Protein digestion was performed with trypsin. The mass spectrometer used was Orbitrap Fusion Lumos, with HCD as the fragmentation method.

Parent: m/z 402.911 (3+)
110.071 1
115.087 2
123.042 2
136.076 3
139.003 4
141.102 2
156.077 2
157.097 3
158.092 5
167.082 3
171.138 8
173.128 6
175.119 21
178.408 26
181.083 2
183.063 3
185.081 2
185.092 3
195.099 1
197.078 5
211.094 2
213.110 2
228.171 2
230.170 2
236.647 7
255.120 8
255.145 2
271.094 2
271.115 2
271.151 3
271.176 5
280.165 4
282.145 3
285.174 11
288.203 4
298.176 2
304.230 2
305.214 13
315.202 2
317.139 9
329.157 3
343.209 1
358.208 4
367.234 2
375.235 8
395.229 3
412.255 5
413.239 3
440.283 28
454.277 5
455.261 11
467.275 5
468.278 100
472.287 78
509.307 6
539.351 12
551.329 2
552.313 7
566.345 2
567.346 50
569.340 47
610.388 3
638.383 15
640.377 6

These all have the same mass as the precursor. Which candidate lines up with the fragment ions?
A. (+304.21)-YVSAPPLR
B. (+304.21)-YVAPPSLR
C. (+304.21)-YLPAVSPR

Option B. Ion types: b and y; matched: 5 for A, 11 for B and 2 for C.

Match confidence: 99%
Annotated peaks: 136.076 (immonium Y), 157.097 (internal PS-CO), 158.092 (y1-NH3), 167.082 (internal PS-H2O), 175.119 (y1), 185.092 (internal PS), 236.647 (y4++), 271.176 (y2-NH3), 280.165 (internal PSL-H2O), 282.145 (internal PPS), 285.174 (y5++), 288.203 (y2), 298.176 (internal PSL), 305.214 (tag ion), 358.208 (y3-NH3), 375.235 (y3), 395.229 (internal PPSL), 440.283 (a1), 454.277 (y4-H2O), 455.261 (y4-NH3), 468.278 (b1), 472.287 (y4), 539.351 (a2), 551.329 (y5-H2O), 552.313 (y5-NH3), 567.346 (b2), 569.340 (y5), 610.388 (a3), 638.383 (b3), 640.377 (y6)